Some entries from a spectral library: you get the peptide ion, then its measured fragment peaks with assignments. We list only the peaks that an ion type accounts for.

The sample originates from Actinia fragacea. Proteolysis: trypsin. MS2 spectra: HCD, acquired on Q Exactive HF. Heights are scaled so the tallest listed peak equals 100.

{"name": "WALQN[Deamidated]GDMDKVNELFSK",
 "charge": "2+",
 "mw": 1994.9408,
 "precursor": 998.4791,
 "peaks": [[101.072, 13, "Q immonium"], [120.081, 28, "F immonium"], [129.102, 13, "y1-H2O+"], [130.087, 7, "y1-NH3+"], [147.113, 18, "y1+"], [159.092, 31, "W immonium"], [185.129, 9, "int(AL)"], [230.129, 28, "a2+"], [234.145, 39, "y2+"], [242.150, 19, "int(LQ)"], [244.093, 9, "int(QN[Deamidated])"], [258.124, 100, "b2+"], [357.177, 12, "int(LQN[Deamidated])"], [371.209, 30, "b3+"], [381.214, 31, "y3+"], [494.297, 13, "y4+"], [499.266, 11, "b4+"], [691.832, 12, "y12++"], [692.334, 14, "y12++ iso1"], [737.381, 22, "y6+"], [749.346, 15, "y13++"], [804.372, 15, "y14-H2O++"], [804.866, 34, "y14-NH3++"], [813.377, 12, "y14++"], [836.449, 6, "y7+"], [861.402, 9, "y15-NH3++"], [869.916, 26, "y15++"], [870.424, 35, "y15++ iso1"], [964.544, 11, "y8+"], [989.468, 10, "p-H2O++"], [989.964, 20, "p-NH3++"], [1210.606, 13, "y10+"], [1382.658, 16, "y12+"], [1479.671, 13, "y13-H2O+"], [1497.689, 54, "y13+"], [1608.713, 18, "y14-NH3+"], [1625.737, 6, "y14+"]]}
How sure: almost certain, 99%